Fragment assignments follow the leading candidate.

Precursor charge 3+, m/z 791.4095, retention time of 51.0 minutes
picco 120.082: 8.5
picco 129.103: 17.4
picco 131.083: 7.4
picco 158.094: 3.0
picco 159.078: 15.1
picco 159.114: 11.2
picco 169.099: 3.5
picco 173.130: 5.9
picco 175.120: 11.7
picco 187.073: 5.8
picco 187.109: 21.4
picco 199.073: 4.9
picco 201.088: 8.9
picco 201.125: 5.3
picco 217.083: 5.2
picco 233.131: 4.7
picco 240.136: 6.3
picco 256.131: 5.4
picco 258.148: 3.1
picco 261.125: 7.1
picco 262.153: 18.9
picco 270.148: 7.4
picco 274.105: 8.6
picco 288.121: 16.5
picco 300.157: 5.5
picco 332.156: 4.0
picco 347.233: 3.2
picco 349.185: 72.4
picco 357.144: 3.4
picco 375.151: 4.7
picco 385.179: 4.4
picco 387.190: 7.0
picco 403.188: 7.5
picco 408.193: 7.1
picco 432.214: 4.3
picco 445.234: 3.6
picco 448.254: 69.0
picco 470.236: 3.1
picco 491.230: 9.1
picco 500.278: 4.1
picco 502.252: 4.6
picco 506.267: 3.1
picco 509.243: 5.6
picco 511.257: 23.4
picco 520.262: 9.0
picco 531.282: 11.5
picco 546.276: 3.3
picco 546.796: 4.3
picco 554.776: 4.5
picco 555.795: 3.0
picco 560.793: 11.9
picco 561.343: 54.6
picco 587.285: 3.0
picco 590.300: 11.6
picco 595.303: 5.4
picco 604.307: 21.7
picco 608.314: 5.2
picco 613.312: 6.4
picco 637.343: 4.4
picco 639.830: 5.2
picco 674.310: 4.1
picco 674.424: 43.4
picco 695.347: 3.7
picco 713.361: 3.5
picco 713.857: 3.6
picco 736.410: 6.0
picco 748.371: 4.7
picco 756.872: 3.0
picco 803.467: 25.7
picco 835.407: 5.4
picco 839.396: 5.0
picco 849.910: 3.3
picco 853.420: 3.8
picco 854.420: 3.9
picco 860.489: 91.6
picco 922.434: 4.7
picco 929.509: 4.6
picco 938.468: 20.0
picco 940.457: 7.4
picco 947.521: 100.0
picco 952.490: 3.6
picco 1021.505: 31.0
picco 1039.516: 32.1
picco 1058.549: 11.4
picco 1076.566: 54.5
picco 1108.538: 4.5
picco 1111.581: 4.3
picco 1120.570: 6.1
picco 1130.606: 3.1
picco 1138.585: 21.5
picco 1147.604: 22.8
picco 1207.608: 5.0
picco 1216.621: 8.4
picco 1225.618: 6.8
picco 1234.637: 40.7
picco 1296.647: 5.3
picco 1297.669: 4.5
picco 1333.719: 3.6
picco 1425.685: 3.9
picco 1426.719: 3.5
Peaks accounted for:
mz,ion
947.521,y9
860.489,y8
349.185,y3
448.254,y4
561.343,y5
1076.566,y10
674.424,y6
1234.637,y12
1039.516,b9
1021.505,b9-H2O
803.467,y7
511.257,b9-H2O++
1147.604,y11
604.307,b11-H2O++
1138.585,b10
187.109,b2
938.468,b8
262.153,y2
288.121,internal SAE
159.078,internal SA
560.793,b10-H2O++
175.120,y1
531.282,b5
1058.549,y10-H2O
159.114,a2
520.262,b9++
201.088,internal AE
274.105,internal ESG
120.082,imm F
1216.621,y12-H2O
403.188,b4
131.083,internal SA-CO
408.193,internal PYF
261.125,internal PY
387.190,internal VSAE
1225.618,b11
613.312,b11++
240.136,internal EK-H2O
1120.570,b10-H2O
173.130,internal TV-CO
187.073,internal GE
509.243,internal PYFT
300.157,internal GEL
256.131,b3-H2O
1296.647,b12
201.125,internal TV
639.830,b12-H2O++
608.314,internal PYFTV
217.083,internal SE
1207.608,b11-H2O
199.073,internal SE-H2O
233.131,internal PY-CO
375.151,internal SAES
929.509,y9-H2O
432.214,internal SSEK
332.156,y3-NH3
695.347,internal PYFTVS
169.099,b2-H2O
849.910,b16++
258.148,internal EK
756.872,b14++
158.094,y1-NH3
Rank 1: VSSEKPYFTVSAESGELLVSSR
Match probability: 0.99
Formula: C104H166N26O37
Calculated mass: 2371.1907 Da
Intensity explained: 85%
Residues the ladder does not order: V1-S2, S3-E4, P6-F8

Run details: The sample derives from Homo sapiens. The digestion used trypsin. Ions fragmented via HCD.